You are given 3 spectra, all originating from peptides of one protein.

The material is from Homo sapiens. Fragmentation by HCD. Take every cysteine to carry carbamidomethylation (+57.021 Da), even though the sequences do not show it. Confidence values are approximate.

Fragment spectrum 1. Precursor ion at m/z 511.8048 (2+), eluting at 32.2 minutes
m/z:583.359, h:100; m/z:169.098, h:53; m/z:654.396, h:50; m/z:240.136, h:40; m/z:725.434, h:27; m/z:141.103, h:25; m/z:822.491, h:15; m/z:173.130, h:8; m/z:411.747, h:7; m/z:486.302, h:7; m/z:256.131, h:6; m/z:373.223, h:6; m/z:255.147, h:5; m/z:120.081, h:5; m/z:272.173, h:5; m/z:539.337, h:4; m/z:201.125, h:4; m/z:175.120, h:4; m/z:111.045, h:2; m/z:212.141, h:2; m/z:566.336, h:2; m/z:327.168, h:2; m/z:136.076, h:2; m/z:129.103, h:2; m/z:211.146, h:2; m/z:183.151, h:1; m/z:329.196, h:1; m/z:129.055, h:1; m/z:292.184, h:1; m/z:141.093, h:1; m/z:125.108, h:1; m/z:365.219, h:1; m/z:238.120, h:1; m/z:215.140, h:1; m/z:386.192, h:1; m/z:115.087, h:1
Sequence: LSPAAPLTPR
Chance of being right: 99%
What each peak is: 141.103 -> int(PA-28); 169.098 -> int(PA); 173.130 -> a2; 175.120 -> y1; 183.151 -> int(PL-28); 201.125 -> b2; 211.146 -> int(PL); 215.140 -> int(LT); 238.120 -> int(SPA-18); 240.136 -> int(PAA); 255.147 -> y2-17; 256.131 -> int(SPA); 272.173 -> y2; 292.184 -> y5^2; 327.168 -> int(SPAA); 373.223 -> y3; 411.747 -> y8^2; 486.302 -> y4; 566.336 -> y5-17; 583.359 -> y5; 654.396 -> y6; 725.434 -> y7; 822.491 -> y8

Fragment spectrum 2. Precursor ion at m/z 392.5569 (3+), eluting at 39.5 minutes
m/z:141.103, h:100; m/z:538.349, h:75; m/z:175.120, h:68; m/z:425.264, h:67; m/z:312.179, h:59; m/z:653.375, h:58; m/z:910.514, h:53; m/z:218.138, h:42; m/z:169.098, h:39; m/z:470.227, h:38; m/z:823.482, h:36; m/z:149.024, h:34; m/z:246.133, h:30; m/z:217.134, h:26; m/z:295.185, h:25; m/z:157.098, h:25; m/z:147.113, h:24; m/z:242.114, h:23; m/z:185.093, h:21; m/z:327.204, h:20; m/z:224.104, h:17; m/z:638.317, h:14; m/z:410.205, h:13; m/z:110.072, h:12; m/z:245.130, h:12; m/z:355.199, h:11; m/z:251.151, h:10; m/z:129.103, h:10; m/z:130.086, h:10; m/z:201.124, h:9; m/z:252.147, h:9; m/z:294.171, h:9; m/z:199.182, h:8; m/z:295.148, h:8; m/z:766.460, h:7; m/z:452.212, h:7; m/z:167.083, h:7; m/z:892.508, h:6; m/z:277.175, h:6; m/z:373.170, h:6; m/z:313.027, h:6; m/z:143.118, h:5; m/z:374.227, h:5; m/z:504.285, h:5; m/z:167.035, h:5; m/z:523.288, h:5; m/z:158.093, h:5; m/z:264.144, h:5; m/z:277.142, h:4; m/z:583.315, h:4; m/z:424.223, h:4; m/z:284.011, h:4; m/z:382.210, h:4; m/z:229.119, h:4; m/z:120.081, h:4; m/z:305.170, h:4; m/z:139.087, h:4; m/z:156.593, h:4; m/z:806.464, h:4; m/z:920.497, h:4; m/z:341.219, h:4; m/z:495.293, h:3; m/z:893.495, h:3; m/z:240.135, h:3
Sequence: PAPSGLDLLHR
Chance of being right: 99%
What each peak is: 110.072 -> H immonium; 141.103 -> a2; 156.593 -> y2^2; 157.098 -> int(PS-28); 158.093 -> y1-17; 167.083 -> int(PS-18); 169.098 -> b2; 175.120 -> y1; 185.093 -> int(PS); 201.124 -> int(LD-28); 224.104 -> int(PSG-18); 229.119 -> int(LD); 242.114 -> int(PSG); 251.151 -> int(LH); 294.171 -> y2-18; 312.179 -> y2; 355.199 -> int(PSGL); 373.170 -> int(SGLD); 382.210 -> a5; 410.205 -> b5; 425.264 -> y3; 470.227 -> int(PSGLD); 495.293 -> a6; 504.285 -> y9^2; 523.288 -> b6; 538.349 -> y4; 583.315 -> int(PSGLDL); 638.317 -> b7; 653.375 -> y5; 766.460 -> y6; 823.482 -> y7; 892.508 -> y8-18; 893.495 -> y8-17; 910.514 -> y8

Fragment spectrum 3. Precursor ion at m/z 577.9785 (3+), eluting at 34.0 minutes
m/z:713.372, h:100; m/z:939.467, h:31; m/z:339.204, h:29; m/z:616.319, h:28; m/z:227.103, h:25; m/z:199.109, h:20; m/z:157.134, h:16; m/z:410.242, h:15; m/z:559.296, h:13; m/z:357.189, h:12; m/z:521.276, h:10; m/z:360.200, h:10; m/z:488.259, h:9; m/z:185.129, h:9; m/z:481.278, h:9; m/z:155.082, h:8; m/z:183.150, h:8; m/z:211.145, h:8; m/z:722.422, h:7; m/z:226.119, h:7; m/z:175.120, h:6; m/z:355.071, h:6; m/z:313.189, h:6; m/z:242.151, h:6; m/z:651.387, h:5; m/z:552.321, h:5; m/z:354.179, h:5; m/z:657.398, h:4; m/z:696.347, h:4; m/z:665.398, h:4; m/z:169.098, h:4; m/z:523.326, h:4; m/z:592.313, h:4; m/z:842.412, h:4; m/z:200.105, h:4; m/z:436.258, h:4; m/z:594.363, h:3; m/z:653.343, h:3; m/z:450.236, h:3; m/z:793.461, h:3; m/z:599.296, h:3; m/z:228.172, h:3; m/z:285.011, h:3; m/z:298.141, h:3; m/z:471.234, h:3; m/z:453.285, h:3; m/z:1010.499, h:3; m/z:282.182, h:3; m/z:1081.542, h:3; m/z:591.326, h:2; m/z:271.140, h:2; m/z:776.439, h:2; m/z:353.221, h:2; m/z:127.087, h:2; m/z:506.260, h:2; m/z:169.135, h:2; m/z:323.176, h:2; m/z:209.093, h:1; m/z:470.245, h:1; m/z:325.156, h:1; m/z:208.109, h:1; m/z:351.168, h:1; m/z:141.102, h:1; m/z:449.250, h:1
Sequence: ALQPLQAAPEPGAQGQR
Chance of being right: 99%
What each peak is: 127.087 -> int(PG-28); 141.102 -> int(AP-28); 155.082 -> int(PG); 157.134 -> a2; 169.098 -> int(AP); 175.120 -> y1; 183.150 -> int(PL-28); 185.129 -> b2; 199.109 -> int(PE-28); 200.105 -> int(QA); 209.093 -> int(PE-18); 211.145 -> int(PL); 226.119 -> int(QP); 227.103 -> int(PE); 242.151 -> int(LQ); 271.140 -> int(QAA); 298.141 -> int(APE); 313.189 -> b3; 339.204 -> int(LQP); 354.179 -> int(PGAQ); 357.189 -> y7^2; 360.200 -> y3; 410.242 -> b4; 470.245 -> y4-18; 471.234 -> y4-17; 481.278 -> int(PLQAA); 488.259 -> y4; 523.326 -> b5; 559.296 -> y5; 599.296 -> y6-17; 616.319 -> y6; 651.387 -> b6; 696.347 -> y7-17; 713.372 -> y7; 722.422 -> b7; 776.439 -> b8-17; 793.461 -> b8; 842.412 -> y8; 939.467 -> y9; 1010.499 -> y10; 1081.542 -> y11

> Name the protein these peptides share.
Zinc transporter ZIP5 (SLC39A5, Q6ZMH5).

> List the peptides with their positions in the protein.
PAPSGLDLLHR (132-142), LSPAAPLTPR (170-179), ALQPLQAAPEPGAQGQR (339-355).

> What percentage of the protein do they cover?
38 of 540 residues; coverage 7%.